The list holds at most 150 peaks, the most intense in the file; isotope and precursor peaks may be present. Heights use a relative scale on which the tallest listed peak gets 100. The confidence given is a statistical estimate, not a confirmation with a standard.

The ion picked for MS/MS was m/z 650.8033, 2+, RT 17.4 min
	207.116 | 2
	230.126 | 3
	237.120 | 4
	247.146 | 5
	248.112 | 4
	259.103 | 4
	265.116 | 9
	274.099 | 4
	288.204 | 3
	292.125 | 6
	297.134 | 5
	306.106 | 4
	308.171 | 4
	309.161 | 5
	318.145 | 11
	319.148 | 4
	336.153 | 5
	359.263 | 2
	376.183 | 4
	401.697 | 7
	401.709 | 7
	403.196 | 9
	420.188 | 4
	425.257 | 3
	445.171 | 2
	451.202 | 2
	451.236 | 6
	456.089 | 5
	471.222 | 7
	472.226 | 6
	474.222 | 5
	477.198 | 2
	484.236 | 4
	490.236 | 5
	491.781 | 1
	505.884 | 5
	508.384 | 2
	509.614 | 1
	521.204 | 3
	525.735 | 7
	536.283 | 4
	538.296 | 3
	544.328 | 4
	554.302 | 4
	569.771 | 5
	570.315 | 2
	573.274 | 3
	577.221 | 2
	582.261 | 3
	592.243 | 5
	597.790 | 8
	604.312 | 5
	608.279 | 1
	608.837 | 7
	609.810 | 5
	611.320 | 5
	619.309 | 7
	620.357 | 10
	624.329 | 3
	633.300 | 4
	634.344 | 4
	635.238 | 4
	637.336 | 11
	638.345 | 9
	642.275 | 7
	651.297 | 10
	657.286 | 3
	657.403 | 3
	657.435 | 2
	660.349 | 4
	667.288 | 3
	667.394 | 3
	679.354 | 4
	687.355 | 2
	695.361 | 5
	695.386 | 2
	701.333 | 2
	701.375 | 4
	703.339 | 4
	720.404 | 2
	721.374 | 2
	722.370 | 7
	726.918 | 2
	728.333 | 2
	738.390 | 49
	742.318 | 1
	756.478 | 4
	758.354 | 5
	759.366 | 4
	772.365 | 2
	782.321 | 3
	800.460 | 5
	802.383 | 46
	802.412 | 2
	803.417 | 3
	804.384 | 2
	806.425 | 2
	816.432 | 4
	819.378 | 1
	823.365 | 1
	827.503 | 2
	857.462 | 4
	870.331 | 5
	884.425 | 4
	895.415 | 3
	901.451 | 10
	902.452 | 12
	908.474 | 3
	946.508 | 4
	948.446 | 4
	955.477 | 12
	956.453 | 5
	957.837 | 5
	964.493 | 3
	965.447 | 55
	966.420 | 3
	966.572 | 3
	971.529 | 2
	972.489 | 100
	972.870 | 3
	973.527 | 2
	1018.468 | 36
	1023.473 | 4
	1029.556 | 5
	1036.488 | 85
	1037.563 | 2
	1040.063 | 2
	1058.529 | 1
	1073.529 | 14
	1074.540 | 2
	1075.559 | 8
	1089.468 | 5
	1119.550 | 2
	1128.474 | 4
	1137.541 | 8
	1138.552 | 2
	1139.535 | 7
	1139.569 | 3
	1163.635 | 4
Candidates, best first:
1. YTAYTM[Oxidation]EHLR [very strong]
Chemical formula: C57H85N15O18S
Theoretical neutral mass: 1299.5918 Da
Error: +0.2 ppm
Explained intensity: 52%
Bonds covered: 8 of 9
Explained peaks:
  237.12 a2
  265.12 b2
  288.20 y2
  318.15 b3-H2O
  319.15 b3-H2O 13C
  336.15 b3
  401.70 y6++
  425.26 y3
  474.22 y7-H2O++
  536.28 y4-H2O
  554.30 y4
  582.26 b5-H2O
  637.34 y5-CH4SO
  638.35 y5-CH4SO 13C
  701.33 y5
  738.39 y6-CH4SO
  802.38 y6
  901.45 y7-CH4SO
  965.45 y7
  972.49 y8-CH4SO
  1018.47 y8-H2O
  1036.49 y8
  1073.53 y9-CH4SO
  1074.54 y9-CH4SO 13C
  1137.54 y9
  1138.55 y9 13C

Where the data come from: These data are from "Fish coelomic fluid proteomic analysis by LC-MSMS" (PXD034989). Digest: trypsin. Which instrument? timsTOF Pro.